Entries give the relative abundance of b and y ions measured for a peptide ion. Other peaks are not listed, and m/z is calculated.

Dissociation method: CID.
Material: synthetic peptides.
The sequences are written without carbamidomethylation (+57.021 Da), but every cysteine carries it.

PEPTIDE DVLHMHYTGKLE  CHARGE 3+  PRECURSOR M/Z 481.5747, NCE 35
(148.060,6) y1;
(195.123,1) y3(2+);
(215.103,20) b2;
(233.126,1) b4(2+);
(261.145,5) y2;
(274.158,1) y5(2+);
(328.187,3) b3;
(355.690,9) y6(2+);
(367.176,17) b6(2+);
(389.239,3) y3;
(424.219,8) y7(2+);
(446.261,19) y4;
(448.708,14) b7(2+);
(465.246,10) b4;
(489.739,7) y8(2+);
(499.232,3) b8(2+);
(527.742,1) b9(2+);
(547.309,28) y5;
(558.269,57) y9(2+);
(591.790,7) b10(2+);
(596.286,5) b5;
(614.811,100) y10(2+);
(648.332,19) b11(2+);
(664.345,1) y11(2+);
(710.372,19) y6;
(733.345,20) b6;
(847.431,4) y7;
(896.408,1) b7;
(978.471,4) y8;
(997.456,1) b8;
(1054.477,1) b9;
(1182.572,1) b10

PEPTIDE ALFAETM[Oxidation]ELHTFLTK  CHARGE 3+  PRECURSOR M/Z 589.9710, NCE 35
(181.126,1) y3(2+);
(185.128,3) b2;
(248.160,1) y2;
(305.184,1) y5(2+);
(332.197,3) b3;
(361.245,2) y3;
(403.234,2) b4;
(430.255,1) y7(2+);
(494.777,1) y8(2+);
(508.313,1) y4;
(532.277,2) b5;
(568.294,6) y9(2+);
(580.276,1) b10(2+);
(609.361,1) y5;
(618.818,7) y10(2+);
(630.800,1) b11(2+);
(633.324,1) b6;
(683.340,14) y11(2+);
(718.858,26) y12(2+);
(746.420,3) y6;
(760.876,2) b13(2+);
(780.360,1) b7;
(792.392,100) y13(2+);
(811.400,1) b14(2+);
(859.504,1) y7;
(909.402,1) b8;
(988.546,1) y8;
(1022.486,1) b9;
(1135.582,1) y9

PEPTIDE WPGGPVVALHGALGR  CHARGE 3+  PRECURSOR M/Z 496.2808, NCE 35
(173.116,5) y3(2+);
(175.119,4) y1;
(208.634,1) y4(2+);
(232.140,1) y2;
(237.145,1) y5(2+);
(284.139,4) b2;
(305.675,9) y6(2+);
(341.161,1) b3;
(345.224,2) y3;
(397.735,16) y8(2+);
(398.182,16) b4;
(416.262,2) y4;
(447.269,16) y9(2+);
(473.283,13) y5;
(496.804,1) y10(2+);
(507.780,3) b10(2+);
(536.290,1) b11(2+);
(545.330,18) y11(2+);
(571.809,2) b12(2+);
(573.841,92) y12(2+);
(594.303,1) b6;
(602.352,51) y13(2+);
(610.342,4) y6;
(628.351,1) b13(2+);
(650.878,100) y14(2+);
(656.862,1) b14(2+);
(693.372,3) b7;
(723.426,2) y7;
(764.409,14) b8;
(794.463,2) y8;
(877.493,3) b9;
(893.532,1) y9;
(1071.573,1) b11;
(1089.653,1) y11

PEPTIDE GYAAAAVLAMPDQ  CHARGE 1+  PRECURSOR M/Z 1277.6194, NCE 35
(359.156,1) y3;
(363.166,1) b4;
(434.203,1) b5;
(490.197,1) y4;
(505.241,2) b6;
(561.234,1) y5;
(604.309,4) b7;
(674.318,3) y6;
(717.393,13) b8;
(773.386,1) y7;
(788.430,44) b9;
(844.423,1) y8;
(915.460,1) y9;
(919.471,100) b10;
(986.498,1) y10;
(1016.523,2) b11;
(1057.535,1) y11;
(1131.550,4) b12;
(1220.598,1) y12